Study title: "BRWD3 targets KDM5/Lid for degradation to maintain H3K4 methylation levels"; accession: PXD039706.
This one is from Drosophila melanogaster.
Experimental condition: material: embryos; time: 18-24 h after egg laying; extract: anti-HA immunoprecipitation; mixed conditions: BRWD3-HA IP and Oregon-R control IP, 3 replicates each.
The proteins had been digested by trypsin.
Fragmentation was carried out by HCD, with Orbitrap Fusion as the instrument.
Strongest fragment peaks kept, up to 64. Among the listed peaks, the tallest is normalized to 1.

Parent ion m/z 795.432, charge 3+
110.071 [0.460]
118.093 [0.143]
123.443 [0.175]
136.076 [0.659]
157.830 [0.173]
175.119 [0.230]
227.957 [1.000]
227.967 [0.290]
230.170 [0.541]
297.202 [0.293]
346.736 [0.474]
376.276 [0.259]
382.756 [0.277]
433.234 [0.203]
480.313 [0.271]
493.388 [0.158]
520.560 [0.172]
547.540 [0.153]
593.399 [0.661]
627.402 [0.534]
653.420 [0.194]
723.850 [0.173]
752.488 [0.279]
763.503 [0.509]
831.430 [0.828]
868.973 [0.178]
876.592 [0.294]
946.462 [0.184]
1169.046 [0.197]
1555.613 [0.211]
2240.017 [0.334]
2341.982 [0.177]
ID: (tmt)-HLLVALYTPSNDPTQTTQR
Probability correct: 0.90
Modifications: a TMT 6/10/11-plex tag on the N-terminus; Calculated mass: 2383.2699 Da; Explained intensity: 51%; Bond coverage: 8 of 18; Measured neutral mass: 2383.274 Da; Residues whose order the peaks leave open: H1-L2, Y7-N11, P13-Q18
Fragment assignments: 110.071 imm H, 136.076 imm Y, 175.119 y1, 230.170 cleaved tag, 297.202 b3 2+, 346.736 b4 2+, 480.313 b2, 593.399 b3, 763.503 b5, 831.430 y7, 876.592 b6, 946.462 y8